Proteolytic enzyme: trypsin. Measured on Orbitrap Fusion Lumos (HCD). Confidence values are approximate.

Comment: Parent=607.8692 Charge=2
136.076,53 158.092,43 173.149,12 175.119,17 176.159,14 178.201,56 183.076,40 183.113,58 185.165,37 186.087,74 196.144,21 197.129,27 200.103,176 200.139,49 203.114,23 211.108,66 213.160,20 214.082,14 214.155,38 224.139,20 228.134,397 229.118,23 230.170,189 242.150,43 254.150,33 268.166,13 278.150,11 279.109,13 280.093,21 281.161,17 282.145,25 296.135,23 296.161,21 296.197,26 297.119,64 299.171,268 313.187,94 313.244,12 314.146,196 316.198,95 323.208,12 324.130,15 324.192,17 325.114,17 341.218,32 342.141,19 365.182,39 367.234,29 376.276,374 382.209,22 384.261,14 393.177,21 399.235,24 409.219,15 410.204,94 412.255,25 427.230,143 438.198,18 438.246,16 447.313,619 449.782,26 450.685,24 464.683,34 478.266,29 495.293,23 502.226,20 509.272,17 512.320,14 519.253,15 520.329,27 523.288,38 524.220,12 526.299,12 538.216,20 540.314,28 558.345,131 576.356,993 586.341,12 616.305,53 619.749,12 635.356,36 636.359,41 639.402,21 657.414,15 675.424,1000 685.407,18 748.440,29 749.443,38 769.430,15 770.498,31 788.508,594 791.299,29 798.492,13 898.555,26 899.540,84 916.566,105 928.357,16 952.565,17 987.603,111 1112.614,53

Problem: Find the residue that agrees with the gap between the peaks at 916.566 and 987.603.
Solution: The two peaks differ by 71.037; this matches alanine (A), residue mass 71.037.

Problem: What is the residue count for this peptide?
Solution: 9 residues.

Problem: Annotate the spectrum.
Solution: y1 (376.28) | y2 (447.31) | y3 (576.36) | y4 (675.42) | y5 (788.51) | y6 (916.57) | y7 (987.60) | b2 (228.13) | b3 (299.17) | b4 (427.23) | b5 (540.31) | y3-H2O (558.35) | y4-H2O (657.41) | y5-H2O (770.50) | y6-H2O (898.56) | y6-NH3 (899.54) | y6-H2O²⁺ (449.78) | b2-NH3 (211.11) | b3-H2O (281.16) | b3-NH3 (282.15) | b4-H2O (409.22) | b4-NH3 (410.20) | b5-NH3 (523.29) | a2 (200.14) | a4 (399.24) | a5 (512.32) | NA-CO internal (158.09) | LV-CO internal (185.17) | NA internal (186.09) | AQ internal (200.10) | LV internal (213.16) | QL-CO internal (214.16) | VE internal (229.12) | QL internal (242.15) | AQL internal (313.19) | NAQ internal (314.15) | QLV internal (341.22) | AQLV internal (412.26) | tag ion (230.17)

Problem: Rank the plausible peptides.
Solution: INAQLVEAK[TMT6plex], secure

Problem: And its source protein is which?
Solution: Phospholipid-transporting ATPase 11C (Atp11c, Q9QZW0), residues 611 to 619.

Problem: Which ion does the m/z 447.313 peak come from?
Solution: m/z 447.313 is assigned as y2, that is, the last 2 residues (AK), charge 1+.

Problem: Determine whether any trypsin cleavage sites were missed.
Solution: Count: 0.

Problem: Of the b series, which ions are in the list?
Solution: b2, b3, b4 and b5.